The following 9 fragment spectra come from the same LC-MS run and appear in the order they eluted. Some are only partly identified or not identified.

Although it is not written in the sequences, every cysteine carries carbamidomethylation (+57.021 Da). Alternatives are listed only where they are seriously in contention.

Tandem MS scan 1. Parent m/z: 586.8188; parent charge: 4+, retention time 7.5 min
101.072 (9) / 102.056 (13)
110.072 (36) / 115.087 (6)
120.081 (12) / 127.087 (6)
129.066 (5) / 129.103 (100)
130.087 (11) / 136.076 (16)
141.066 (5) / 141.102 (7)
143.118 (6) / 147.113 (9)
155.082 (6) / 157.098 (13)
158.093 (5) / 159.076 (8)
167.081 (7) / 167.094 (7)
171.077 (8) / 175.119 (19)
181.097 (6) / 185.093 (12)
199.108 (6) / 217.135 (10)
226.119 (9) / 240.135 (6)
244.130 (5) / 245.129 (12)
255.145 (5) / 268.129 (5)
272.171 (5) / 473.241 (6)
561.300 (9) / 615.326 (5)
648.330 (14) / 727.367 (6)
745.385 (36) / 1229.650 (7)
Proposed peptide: PSTTPFIDKKPTSAKPSSTTPR
Estimated confidence: 90%
Ions assigned:
- 120.081: imm F
- 157.098: a2+
- 158.093: y1-NH3+
- 167.081: b2-H2O+
- 175.119: y1+
- 185.093: b2+
- 255.145: y2-NH3+
- 268.129: b3-H2O+
- 272.171: y2+
- 473.241: int PFID
- 561.300: y5+
- 615.326: y12++
- 648.330: y6+
- 727.367: y7-H2O+
- 745.385: y7+
- 1229.650: y12+

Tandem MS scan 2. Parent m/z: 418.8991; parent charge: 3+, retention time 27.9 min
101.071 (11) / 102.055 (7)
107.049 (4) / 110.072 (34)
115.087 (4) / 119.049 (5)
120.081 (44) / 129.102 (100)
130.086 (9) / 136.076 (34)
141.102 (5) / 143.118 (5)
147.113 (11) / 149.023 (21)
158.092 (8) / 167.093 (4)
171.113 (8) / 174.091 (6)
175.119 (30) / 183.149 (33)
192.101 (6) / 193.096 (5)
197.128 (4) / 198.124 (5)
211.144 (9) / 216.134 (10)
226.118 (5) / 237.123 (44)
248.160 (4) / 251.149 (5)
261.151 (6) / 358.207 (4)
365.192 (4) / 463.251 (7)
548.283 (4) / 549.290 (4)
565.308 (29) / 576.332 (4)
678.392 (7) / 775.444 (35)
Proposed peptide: TYSKPIFGSVR
Estimated confidence: 90%
Ions assigned:
- 120.081: imm F
- 136.076: imm Y
- 158.092: y1-NH3+
- 175.119: y1+
- 183.149: int PI-CO
- 198.124: int SK-H2O
- 211.144: int PI
- 216.134: int SK
- 237.123: a2+
- 548.283: y5-NH3+
- 565.308: y5+
- 678.392: y6+
- 775.444: y7+

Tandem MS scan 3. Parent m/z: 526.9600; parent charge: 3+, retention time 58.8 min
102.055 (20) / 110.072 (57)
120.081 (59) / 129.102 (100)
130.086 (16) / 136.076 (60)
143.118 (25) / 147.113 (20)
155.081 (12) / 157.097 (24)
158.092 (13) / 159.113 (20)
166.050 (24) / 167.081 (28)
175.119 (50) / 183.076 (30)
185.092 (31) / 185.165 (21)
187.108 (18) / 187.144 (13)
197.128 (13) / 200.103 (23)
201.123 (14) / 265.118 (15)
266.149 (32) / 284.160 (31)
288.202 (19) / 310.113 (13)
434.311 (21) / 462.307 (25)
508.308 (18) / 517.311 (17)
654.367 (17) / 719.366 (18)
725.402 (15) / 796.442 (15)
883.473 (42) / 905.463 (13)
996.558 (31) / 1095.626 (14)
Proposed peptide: AQPSVVLSAAHTVAAR as its M+1 isotope
Estimated confidence: 85%
Ions assigned:
- 110.072: imm H
- 158.092: y1-NH3+
- 175.119: y1+
- 183.076: b2-NH3+
- 200.103: b2+
- 266.149: int PSV-H2O
- 284.160: int PSV
- 517.311: y5+
- 654.367: y6+
- 725.402: y7+
- 796.442: y8+
- 883.473: y9+
- 996.558: y10+
- 1095.626: y11+

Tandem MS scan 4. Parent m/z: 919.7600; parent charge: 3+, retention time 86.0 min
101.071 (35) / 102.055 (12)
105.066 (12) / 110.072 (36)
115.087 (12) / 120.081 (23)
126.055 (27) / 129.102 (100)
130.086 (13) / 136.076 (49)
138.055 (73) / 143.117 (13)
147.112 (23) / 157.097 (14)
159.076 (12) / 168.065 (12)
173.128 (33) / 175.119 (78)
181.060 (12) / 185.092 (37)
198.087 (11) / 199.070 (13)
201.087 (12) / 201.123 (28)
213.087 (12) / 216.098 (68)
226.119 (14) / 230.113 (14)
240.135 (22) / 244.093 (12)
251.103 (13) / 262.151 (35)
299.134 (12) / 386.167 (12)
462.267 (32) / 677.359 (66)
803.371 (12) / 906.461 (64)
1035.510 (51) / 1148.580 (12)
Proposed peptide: SQSSEGVSSLSSSPSN[+0.9840]SLETQSQSLSR
Estimated confidence: 85%
Ions assigned:
- 101.071: imm Q
- 102.055: imm E
- 175.119: y1+
- 198.087: b2-H2O+
- 199.070: b2-NH3+
- 216.098: b2+
- 262.151: y2+
- 462.267: y4+
- 677.359: y6+
- 906.461: y8+
- 1035.510: y9+
- 1148.580: y10+

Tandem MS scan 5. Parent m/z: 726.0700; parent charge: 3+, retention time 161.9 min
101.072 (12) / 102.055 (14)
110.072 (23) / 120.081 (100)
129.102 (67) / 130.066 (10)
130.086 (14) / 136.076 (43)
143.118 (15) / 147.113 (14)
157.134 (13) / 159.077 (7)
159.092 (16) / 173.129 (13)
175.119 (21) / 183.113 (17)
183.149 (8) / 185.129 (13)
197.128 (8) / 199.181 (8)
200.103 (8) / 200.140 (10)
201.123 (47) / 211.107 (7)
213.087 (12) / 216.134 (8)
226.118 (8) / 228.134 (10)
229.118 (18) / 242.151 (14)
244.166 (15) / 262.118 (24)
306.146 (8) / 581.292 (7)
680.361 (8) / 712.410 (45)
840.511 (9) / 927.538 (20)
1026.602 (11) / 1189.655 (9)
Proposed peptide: EVFNILQAAYVSKPGAQLAR as its M+1 isotope
Estimated confidence: 90%
Ions assigned:
- 101.072: imm Q
- 102.055: a1+
- 120.081: imm F
- 136.076: imm Y
- 157.134: int LA-CO
- 175.119: y1+
- 185.129: int LA
- 200.103: int QA
- 200.140: int NI-CO
- 201.123: a2+
- 211.107: b2-H2O+
- 216.134: int SK
- 226.118: int PGA
- 228.134: int NI
- 229.118: b2+
- 242.151: int LQ
- 262.118: int FN
- 306.146: int AAY
- 712.410: y7+
- 840.511: y8+
- 927.538: y9+
- 1026.602: y10+
- 1189.655: y11+

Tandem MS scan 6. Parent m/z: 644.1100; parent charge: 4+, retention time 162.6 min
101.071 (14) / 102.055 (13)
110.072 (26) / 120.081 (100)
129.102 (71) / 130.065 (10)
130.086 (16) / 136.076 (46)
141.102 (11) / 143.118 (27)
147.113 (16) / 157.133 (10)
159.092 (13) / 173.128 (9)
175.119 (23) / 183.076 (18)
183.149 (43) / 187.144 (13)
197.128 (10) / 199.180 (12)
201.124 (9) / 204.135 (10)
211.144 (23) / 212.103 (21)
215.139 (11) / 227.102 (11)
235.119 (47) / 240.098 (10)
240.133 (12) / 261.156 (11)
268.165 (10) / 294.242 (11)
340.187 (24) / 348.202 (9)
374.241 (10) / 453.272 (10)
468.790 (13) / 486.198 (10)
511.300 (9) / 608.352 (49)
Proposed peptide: QGSFTIEKPSPNIPIELIPHINK as its M+1 isotope
Estimated confidence: 60%
Ions assigned:
- 101.071: a1+
- 102.055: imm E
- 110.072: imm H
- 120.081: imm F
- 129.102: y1-H2O+
- 130.086: y1-NH3+
- 147.113: y1+
- 261.156: y2+
- 340.187: int PIE
- 348.202: int IPH
- 374.241: y3+
- 453.272: int IPIE
- 511.300: y4+
- 608.352: y5+

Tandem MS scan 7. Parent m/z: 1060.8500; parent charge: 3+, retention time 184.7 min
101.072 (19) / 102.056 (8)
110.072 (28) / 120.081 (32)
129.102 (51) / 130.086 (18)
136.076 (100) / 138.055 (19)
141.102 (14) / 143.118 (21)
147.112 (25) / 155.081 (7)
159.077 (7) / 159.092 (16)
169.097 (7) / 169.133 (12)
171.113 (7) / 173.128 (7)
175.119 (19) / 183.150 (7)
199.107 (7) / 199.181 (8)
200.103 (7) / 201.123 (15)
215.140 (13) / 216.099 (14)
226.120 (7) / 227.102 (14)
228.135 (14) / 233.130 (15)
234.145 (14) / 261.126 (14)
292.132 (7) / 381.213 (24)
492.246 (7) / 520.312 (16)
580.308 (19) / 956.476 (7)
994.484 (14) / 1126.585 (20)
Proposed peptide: LLAETHYQLGLAYGYNSQYDEAVAQFSK as its M+1 isotope
Estimated confidence: 85%
Ions assigned:
- 101.072: imm Q
- 102.056: imm E
- 110.072: imm H
- 120.081: imm F
- 129.102: y1-H2O+
- 130.086: y1-NH3+
- 136.076: imm Y
- 143.118: int LG-CO
- 147.112: y1+
- 171.113: int LG
- 199.181: a2+
- 200.103: int AQ
- 216.099: int SQ
- 234.145: y2+
- 381.213: y3+
- 492.246: y4-NH3+
- 580.308: y5+
- 956.476: b8+
- 994.484: y9+
- 1126.585: b10+

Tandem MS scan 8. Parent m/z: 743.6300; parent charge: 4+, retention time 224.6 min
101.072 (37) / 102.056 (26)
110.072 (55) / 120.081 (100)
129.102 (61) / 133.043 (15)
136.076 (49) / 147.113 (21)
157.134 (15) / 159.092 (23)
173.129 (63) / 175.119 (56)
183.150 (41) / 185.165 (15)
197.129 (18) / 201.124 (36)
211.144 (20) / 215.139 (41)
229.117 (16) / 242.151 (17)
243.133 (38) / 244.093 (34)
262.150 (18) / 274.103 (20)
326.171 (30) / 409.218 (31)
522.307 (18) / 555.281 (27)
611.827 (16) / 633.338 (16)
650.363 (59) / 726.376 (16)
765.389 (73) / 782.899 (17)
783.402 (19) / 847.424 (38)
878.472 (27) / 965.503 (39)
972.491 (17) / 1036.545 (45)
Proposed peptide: LETADKQSVHIVENEIQ[+0.9840]ASIDQIFSR
Estimated confidence: 90%
Could also be: LETADKQSVHIVENEIQASIDQIFSR as its M+1 isotope - 5%
Ions assigned under the best match:
- 101.072: imm Q
- 102.056: imm E
- 110.072: imm H
- 120.081: imm F
- 173.129: int SI-CO
- 175.119: y1+
- 201.124: int SI
- 215.139: a2+
- 229.117: int VE
- 242.151: int QI
- 243.133: b2+
- 244.093: int EN
- 262.150: y2+
- 326.171: b3-H2O+
- 409.218: y3+
- 522.307: y4+
- 555.281: b10++
- 611.827: b11++
- 633.338: y5-NH3+
- 650.363: y5+
- 765.389: y6+
- 782.899: b14++
- 783.402: b14++ isotope
- 847.424: b15++
- 878.472: y7+
- 965.503: y8+
- 972.491: b9+
- 1036.545: y9+

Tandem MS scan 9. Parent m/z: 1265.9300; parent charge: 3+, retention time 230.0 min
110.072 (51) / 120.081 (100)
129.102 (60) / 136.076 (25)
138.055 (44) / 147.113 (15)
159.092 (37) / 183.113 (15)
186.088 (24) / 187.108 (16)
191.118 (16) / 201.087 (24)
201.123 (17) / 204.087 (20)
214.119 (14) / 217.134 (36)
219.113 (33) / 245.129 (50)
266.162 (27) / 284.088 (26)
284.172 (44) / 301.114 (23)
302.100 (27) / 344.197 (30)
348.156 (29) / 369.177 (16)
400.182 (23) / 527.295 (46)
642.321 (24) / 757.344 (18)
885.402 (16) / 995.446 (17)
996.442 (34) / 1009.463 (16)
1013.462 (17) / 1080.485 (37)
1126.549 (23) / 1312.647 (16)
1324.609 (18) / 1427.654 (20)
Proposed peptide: EGDLSTKYDAPFVFAEVN[+0.9840]ADVVDWIQQDDGSVHK
Estimated confidence: 50%
Could also be: EGDLSTKYDAPFVFAEVNADVVDWIQQDDGSVHK as its M+1 isotope - 40%
Ions assigned under the best match:
- 110.072: imm H
- 120.081: imm F
- 129.102: y1-H2O+
- 136.076: imm Y
- 147.113: y1+
- 159.092: imm W
- 183.113: int LS-H2O
- 187.108: int SV
- 191.118: int FA-CO
- 201.087: int AE
- 201.123: int LS
- 217.134: int PF-CO
- 219.113: int FA
- 245.129: int PF
- 266.162: y2-H2O+
- 284.088: b3-H2O+
- 284.172: y2+
- 302.100: b3+
- 344.197: int PFV
- 348.156: int FAE
- 527.295: y5+
- 642.321: y6+
- 757.344: y7+
- 885.402: y8+
- 995.446: y9-H2O+
- 996.442: y9-NH3+
- 1013.462: y9+
- 1080.485: b10+
- 1126.549: y10+
- 1312.647: y11+
- 1324.609: b12+
- 1427.654: y12+

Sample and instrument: The sample material stems from Homo sapiens. Proteome profiling of primary human endothelial cells (HUVEC) and fibroblasts stimulated with interleukin 1-beta, fractionated into secreted, cytoplasmic and nuclear proteins, to define cell type-specific inflammatory signatures. This dataset holds the cytoplasmic fraction of untreated control endothelial cells only. Cleavage enzyme: trypsin. The fragmentation method was HCD.